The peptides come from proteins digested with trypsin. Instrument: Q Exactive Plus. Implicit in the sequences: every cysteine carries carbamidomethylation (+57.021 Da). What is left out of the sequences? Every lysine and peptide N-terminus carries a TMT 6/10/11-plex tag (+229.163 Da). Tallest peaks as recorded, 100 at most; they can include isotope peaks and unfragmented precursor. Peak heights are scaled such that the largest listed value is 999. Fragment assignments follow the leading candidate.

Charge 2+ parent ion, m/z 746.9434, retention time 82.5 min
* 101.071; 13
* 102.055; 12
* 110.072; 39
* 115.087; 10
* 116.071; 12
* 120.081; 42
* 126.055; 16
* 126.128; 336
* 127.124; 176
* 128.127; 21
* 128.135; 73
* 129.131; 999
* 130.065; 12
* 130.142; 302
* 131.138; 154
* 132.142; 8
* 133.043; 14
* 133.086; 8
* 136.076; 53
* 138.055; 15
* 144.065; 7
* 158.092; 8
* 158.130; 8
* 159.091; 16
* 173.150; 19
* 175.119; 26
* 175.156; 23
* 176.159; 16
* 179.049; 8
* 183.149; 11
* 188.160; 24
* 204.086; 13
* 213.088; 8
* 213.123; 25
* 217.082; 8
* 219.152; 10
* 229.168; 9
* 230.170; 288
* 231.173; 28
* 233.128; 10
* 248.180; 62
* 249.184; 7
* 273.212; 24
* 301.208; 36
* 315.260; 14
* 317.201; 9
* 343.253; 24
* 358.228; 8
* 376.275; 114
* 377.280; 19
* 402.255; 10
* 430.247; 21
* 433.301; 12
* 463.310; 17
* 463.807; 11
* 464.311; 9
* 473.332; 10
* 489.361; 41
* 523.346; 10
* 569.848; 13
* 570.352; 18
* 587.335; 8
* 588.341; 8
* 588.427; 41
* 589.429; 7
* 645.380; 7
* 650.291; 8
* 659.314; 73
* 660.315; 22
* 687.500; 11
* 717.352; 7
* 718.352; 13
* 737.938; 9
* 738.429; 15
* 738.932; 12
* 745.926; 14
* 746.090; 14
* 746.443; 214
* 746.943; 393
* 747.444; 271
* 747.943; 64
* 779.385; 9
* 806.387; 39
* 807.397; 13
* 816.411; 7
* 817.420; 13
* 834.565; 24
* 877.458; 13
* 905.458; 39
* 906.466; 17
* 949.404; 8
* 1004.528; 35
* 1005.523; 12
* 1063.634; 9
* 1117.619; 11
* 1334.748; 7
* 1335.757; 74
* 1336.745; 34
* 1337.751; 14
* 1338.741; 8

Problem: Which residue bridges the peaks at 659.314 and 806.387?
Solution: The spacing of 147.073 matches phenylalanine (F), whose residue mass is 147.068.

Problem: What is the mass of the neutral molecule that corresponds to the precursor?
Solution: From (m/z − 1.00728) × 2 we get 1491.872 Da.

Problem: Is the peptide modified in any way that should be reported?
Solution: No, none to report.

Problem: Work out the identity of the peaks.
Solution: {"376.275": "y1 +K", "489.361": "y2 +L", "588.427": "y3 +V", "687.500": "y4 +V", "834.565": "y5 +F", "1063.634": "y7 +ND", "301.208": "b1 +A", "430.247": "b2 +E", "659.314": "b4 +ND", "806.387": "b5 +F", "905.458": "b6 +V", "1004.528": "b7 +V", "1117.619": "b8 +L", "273.212": "a1", "402.255": "a2", "877.458": "a6", "737.938": "precursor-18(2+)", "738.429": "precursor-17(2+)", "746.943": "precursor(2+)", "102.055": "imm E", "120.081": "imm F", "230.170": "whole tag", "126.128": "reporter", "127.124": "reporter", "128.127": "reporter", "128.135": "reporter", "129.131": "reporter", "130.142": "reporter", "131.138": "reporter", "132.142": "reporter iso1", "231.173": "whole tag iso1", "377.280": "y1 iso1", "589.429": "y3 iso1", "660.315": "b4 iso1", "738.932": "precursor-17(2+) iso1", "747.444": "precursor(2+) iso1", "747.943": "precursor(2+) iso2", "807.397": "b5 iso1", "906.466": "b6 iso1", "1005.523": "b7 iso1"}

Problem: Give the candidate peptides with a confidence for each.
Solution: {"AENDFVVLK": "confident, 99%"}